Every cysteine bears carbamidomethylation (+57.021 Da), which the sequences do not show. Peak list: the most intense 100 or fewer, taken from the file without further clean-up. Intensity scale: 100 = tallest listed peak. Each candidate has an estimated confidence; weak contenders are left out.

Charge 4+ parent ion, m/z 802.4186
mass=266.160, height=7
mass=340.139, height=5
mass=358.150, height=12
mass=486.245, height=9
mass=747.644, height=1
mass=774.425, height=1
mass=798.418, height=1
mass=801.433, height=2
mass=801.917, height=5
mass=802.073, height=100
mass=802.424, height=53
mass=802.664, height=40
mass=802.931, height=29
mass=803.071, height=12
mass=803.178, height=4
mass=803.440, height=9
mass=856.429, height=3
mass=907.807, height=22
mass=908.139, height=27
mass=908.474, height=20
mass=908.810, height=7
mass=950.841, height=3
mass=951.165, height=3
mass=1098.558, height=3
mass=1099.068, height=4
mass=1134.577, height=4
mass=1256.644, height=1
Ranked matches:
1) GYHKPIMLAGGMGNIREDHVQKGEITVGAK, probability 60%
Measured neutral mass: 3205.645 Da
Labelled peaks: y(26)+++ iso1 at 908.14 | y(26)+++ at 907.81 | y(26)+++ iso2 at 908.47 | b(3) at 358.15 | b(4) at 486.25 | y(26)+++ iso3 at 908.81 | int HK at 266.16 | b(3)-H2O at 340.14 | y(21)++ iso1 at 1099.07 | y(21)++ at 1098.56

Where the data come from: Species of origin: Pseudomonas putida KT2440. Conditions of this sample: strain: PaW85 (KT2440 isogenic); material: whole cells; genotype: truA deletion; medium: M9 glucose + casamino acids; time: mid-log phase. The protease here was trypsin. Run on LTQ Orbitrap XL.